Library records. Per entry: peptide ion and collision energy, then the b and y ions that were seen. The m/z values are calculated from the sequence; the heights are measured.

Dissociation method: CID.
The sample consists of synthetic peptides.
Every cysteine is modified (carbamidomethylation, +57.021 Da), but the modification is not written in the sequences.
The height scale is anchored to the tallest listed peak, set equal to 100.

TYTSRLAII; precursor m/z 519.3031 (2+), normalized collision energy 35
245.186 27 y2
265.118 21 b2
293.208 1 y5^2
305.153 1 b5^2
316.223 3 y3
361.695 1 b6^2
366.166 3 b3
387.248 2 y7^2
397.214 17 b7^2
429.307 5 y4
453.198 3 b4
453.756 100 b8^2
468.779 2 y8^2
585.408 2 y5
609.299 10 b5
672.440 8 y6
722.383 11 b6
773.488 67 y7
793.420 66 b7
906.504 48 b8
936.551 1 y8

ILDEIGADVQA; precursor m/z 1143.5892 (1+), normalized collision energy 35
342.202 1 b3
432.209 1 y4
471.245 9 b4
503.246 1 y5
560.267 9 y6
584.329 9 b5
641.350 3 b6
673.352 7 y7
712.388 13 b7
802.394 3 y8
827.415 33 b8
917.421 4 y9
926.483 100 b9
1030.505 1 y10
1054.542 62 b10

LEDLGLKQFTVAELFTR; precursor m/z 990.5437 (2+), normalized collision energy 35
276.167 1 y2
358.161 5 b3
423.235 5 y3
449.256 1 b8^2
468.761 1 y8^2
471.245 1 b4
522.790 1 b9^2
528.266 6 b5
536.319 17 y4
542.295 1 y9^2
573.314 1 b10^2
606.325 1 y10^2
641.350 11 b6
658.366 1 b12^2
665.362 9 y5
670.372 9 y11^2
722.888 1 b13^2
726.914 2 y12^2
736.399 27 y6
755.425 5 y13^2
769.445 4 b7
779.430 1 b14^2
811.967 35 y14^2
835.467 16 y7
869.480 24 y15^2
897.504 13 b8
903.488 1 b16^2
934.002 5 y16^2
936.515 36 y8
1044.572 7 b9
1083.583 65 y9
1145.620 3 b10
1211.642 100 y10
1244.688 6 b11
1315.726 3 b12
1339.737 52 y11
1444.768 6 b13
1452.821 8 y12
1509.842 15 y13
1557.852 3 b14
1622.927 1 y14
1704.921 1 b15
1737.953 1 y15
1805.968 1 b16
1866.996 1 y16

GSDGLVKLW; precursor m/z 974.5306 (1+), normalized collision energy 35
317.109 1 b4
318.181 1 y2
430.193 3 b5
446.276 12 y3
529.262 16 b6
545.345 5 y4
657.357 5 b7
658.429 1 y5
715.450 10 y6
770.441 100 b8
830.477 1 y7
917.509 1 y8

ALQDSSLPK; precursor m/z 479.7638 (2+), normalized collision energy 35
147.113 1 y1
185.128 21 b2
244.166 32 y2
313.187 12 b3
323.674 1 y6^2
357.250 5 y3
387.703 100 y7^2
428.214 5 b4
444.245 14 y8^2
444.282 14 y4
515.246 3 b5
531.314 8 y5
602.278 2 b6
646.341 47 y6
715.362 18 b7
774.399 94 y7
812.415 2 b8
887.483 1 y8

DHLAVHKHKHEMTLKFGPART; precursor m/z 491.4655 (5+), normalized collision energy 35
174.106 1 y3^2
183.592 1 b3^2
219.111 1 b4^2
225.119 2 b6^3
251.143 4 y5^2
253.093 13 b2
259.485 1 y7^3
268.645 1 b5^2
276.167 1 y2
313.503 1 b8^3
324.677 3 y6^2
337.174 1 b6^2
347.204 3 y3
366.177 4 b3
374.543 1 y10^3
388.724 1 y7^2
401.222 4 b7^2
401.888 5 b10^3
417.557 1 y11^3
437.214 4 b4
444.257 19 y4
445.266 9 y8^2
501.278 19 y5
522.265 2 b13^3
533.799 5 b9^2
536.283 5 b5
551.628 100 y14^3
559.960 3 b14^3
625.832 10 y11^2
648.346 14 y6
651.681 1 b16^3
666.850 1 b11^2
670.688 1 b17^3
673.342 4 b6
694.361 8 y12^2
696.714 1 y18^3
732.370 1 b12^2
734.409 1 y19^3
758.409 2 y13^2
776.441 2 y7
778.752 1 b20^3
782.894 1 b13^2
801.437 1 b7
826.938 1 y14^2
839.436 6 b14^2
889.525 1 y8
903.483 1 b15^2
938.495 1 b8
959.515 1 y16^2
990.573 1 y9
1005.528 1 b17^2
1044.568 1 y18^2
1066.590 1 b9
1089.573 1 b19^2
1121.614 1 y10
1167.624 1 b20^2
1169.639 1 y20^2
1203.649 1 b10
1250.656 1 y11
1387.715 1 y12

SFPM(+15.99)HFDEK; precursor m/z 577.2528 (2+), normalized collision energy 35
235.108 4 b2
269.629 1 y4^2
276.155 11 y2
332.160 1 b3
338.158 1 y5^2
382.165 1 b6^2
391.182 1 y3
411.676 1 y6^2
460.203 100 y7^2
479.196 1 b4
504.200 1 b8^2
533.737 3 y8^2
538.251 2 y4
616.255 1 b5
675.310 3 y5
763.323 1 b6
822.345 1 y6
878.350 16 b7
919.398 24 y7
1007.393 2 b8

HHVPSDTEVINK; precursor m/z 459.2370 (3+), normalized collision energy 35
131.081 1 y2^2
138.066 1 b2^2
147.113 2 y1
187.600 1 b3^2
187.624 1 y3^2
236.127 3 b4^2
237.158 1 y4^2
261.156 6 y2
275.125 7 b2
279.643 8 b5^2
301.679 1 y5^2
337.156 25 b6^2
352.203 11 y6^2
374.194 41 b3
374.240 41 y3
387.680 24 b7^2
409.716 4 y7^2
452.201 31 b8^2
453.232 100 y8^2
471.246 1 b4
473.308 28 y4
501.736 43 b9^2
501.759 43 y9^2
551.293 3 y10^2
558.278 9 b10^2
558.278 9 b5
602.351 24 y5
615.299 7 b11^2
619.822 1 y11^2
673.305 10 b6
703.398 16 y6
774.353 3 b7
818.425 4 y7
903.396 3 b8
905.457 2 y8
1002.464 1 b9
1002.510 1 y9
1115.548 1 b10